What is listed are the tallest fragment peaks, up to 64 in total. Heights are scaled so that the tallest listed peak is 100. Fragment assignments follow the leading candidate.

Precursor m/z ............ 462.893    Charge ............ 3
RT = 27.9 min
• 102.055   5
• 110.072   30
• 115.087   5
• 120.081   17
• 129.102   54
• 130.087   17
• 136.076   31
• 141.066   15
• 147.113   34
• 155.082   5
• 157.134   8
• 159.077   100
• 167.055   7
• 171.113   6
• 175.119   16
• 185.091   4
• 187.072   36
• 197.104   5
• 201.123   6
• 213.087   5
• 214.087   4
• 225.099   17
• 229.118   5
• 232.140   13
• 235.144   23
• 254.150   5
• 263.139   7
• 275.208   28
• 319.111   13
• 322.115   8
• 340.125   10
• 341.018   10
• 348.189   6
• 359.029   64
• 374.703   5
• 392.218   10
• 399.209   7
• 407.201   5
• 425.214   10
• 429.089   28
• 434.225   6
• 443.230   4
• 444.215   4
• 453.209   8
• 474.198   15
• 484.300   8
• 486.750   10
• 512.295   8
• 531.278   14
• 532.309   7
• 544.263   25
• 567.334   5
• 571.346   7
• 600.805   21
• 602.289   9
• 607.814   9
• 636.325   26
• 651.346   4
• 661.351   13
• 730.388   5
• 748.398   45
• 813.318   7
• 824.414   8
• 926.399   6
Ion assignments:
  147.113 y1+
  275.208 y2+
  651.346 y6+
  748.398 y7+
  374.703 y7++
  443.230 y8++
  486.750 y9++
  544.263 y10++
  600.805 y11++
  636.325 y12++
  187.072 b2+
  129.102 y1-H2O+
  130.087 y1-NH3+
  730.388 y7-H2O+
  434.225 y8-H2O++
  159.077 a2+
  155.082 internal-PG
  197.104 internal-SH-CO
  201.123 internal-LD-CO
  225.099 internal-SH
  229.118 internal-LD
  322.115 internal-DSH-H2O
  340.125 internal-DSH
  453.209 internal-LDSH
  474.198 internal-PGFGD
  602.289 internal-PGFGDK
  110.072 imm(H)
  120.081 imm(F)
Proposed peptide: DALDSHPGFGDKK (confident)
PTMs: none
Monoisotopic mass: 1385.6575 Da
Matched intensity: 58%
Protein match: Delta-aminolevulinic acid dehydratase (ALAD, D8LEC7)
Organism: Ectocarpus siliculosus
Order taken from the database: G8-D11
Probably co-isolated: VYEALSNK (2+), giving b2+ 263.139, y3+ 348.189, y5+ 532.309, y6+ 661.351, y7+ 824.414

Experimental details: Species: Ectocarpus siliculosus. Cleaved with trypsin. Fragmentation by HCD; spectra measured on Q Exactive HF-X.